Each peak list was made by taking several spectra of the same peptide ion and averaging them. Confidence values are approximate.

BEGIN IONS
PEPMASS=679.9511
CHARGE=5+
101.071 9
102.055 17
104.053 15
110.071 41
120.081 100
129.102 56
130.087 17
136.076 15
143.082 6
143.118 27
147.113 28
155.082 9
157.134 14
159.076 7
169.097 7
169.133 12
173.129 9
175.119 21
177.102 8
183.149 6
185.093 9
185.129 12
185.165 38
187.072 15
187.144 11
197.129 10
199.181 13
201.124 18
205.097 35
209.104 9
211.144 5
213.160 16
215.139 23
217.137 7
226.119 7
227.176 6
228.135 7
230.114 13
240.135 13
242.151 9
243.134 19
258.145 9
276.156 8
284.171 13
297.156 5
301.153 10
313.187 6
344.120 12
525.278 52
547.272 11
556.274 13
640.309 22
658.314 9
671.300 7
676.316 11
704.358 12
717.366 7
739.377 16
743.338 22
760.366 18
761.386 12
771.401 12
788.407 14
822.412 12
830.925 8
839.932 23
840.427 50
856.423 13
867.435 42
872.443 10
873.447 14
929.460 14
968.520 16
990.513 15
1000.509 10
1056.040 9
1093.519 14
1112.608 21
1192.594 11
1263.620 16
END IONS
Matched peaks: [(120.08, "immonium F"), (129.10, "y(1)-H2O"), (525.28, "y(5)"), (840.43, "y(8)"), (110.07, "immonium H"), (185.17, "a(2)"), (205.10, "int FG"), (147.11, "y(1)"), (215.14, "int IE-CO"), (839.93, "y(16)++"), (743.34, "b(7)-NH3"), (640.31, "y(6)"), (243.13, "int IE"), (760.37, "b(7)"), (201.12, "int TV"), (102.06, "immonium E"), (130.09, "y(1)-NH3"), (968.52, "y(9)"), (213.16, "b(2)"), (739.38, "y(7)"), (104.05, "immonium M"), (187.07, "int EG"), (990.51, "y(19)++"), (873.45, "b(8)"), (199.18, "int II-CO"), (230.11, "int TQ"), (284.17, "y(2)"), (556.27, "b(5)"), (856.42, "b(8)-NH3"), (822.41, "y(8)-H2O"), (704.36, "y(20)+++"), (771.40, "y(15)++"), (344.12, "int NDN"), (301.15, "int ATQ"), (101.07, "immonium Q"), (173.13, "int TV-CO"), (209.10, "int HA"), (1056.04, "y(20)++"), (185.09, "int PS"), (155.08, "int GP"), (177.10, "y(3)-H2O++"), (830.93, "y(16)-H2O++"), (226.12, "y(4)-NH3++"), (159.08, "int EG-CO"), (228.14, "int IN"), (227.18, "int II")]
Likeliest peptide: VINDNFGIIEGLMTTVHATTATQKTVDGPSHK - 99%
Molecular formula: C147H239N41O49S; Theoretical neutral mass: 3394.7191 Da; Share of listed intensity explained: 69%; Bond coverage: 15 of 31; Source protein: Glyceraldehyde-3-phosphate dehydrogenase A (gapA, P0A9B2); Location: 161-192; Taxon: Escherichia coli; Stretches of unproven order: V1-I2, N3-N5, F6-G7, I9-L12, T14-V16, A18-Q23, G28-S30

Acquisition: Sample organism: Escherichia coli. Fragmentation was done with HCD.